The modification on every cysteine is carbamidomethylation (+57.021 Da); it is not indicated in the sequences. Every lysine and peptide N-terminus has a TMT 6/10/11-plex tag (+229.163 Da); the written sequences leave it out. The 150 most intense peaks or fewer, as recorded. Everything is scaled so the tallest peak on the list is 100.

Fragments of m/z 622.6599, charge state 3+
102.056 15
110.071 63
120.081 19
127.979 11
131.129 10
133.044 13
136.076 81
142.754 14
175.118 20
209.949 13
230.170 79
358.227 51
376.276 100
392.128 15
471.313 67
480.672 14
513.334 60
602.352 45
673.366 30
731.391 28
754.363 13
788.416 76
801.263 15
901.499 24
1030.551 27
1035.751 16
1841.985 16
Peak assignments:
- E immonium, 102.056
- H immonium, 110.071
- C(cam) immonium, 133.044
- Y immonium, 136.076
- tag ion, 230.170
- b1, 358.227
- y1, 376.276
- b2, 471.313
- y2, 513.334
- b3, 602.352
- y3, 673.366
- b4, 731.391
- b5, 788.416
- b6, 901.499
- b7, 1030.551
Call: QLMEGLEYCHK (near certain)
Modifications: only the fixed ones; Precursor error: -0.1 ppm; Explained intensity: 81%; Cleavages seen: 10 of 10; From protein: Cyclin-dependent kinase 12 (CDK12, Q9NYV4); Neutral mass: 1864.958 Da; Order not shown by the fragments: none

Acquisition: Source organism: Homo sapiens. Lysate mix (HEK293, K-562, placenta, HepG2) incubated with kinobeads and inhibitor dose series (30 uM start, 5-fold dilution); TMT labelled, no offline fractionation, Orbitrap LC-MS/MS. Conditions of this sample: material: lysate mix of HEK293, K-562, HepG2 cells and placenta; method: kinobeads pull-down, TMT labelled. Proteins were cut into peptides with trypsin.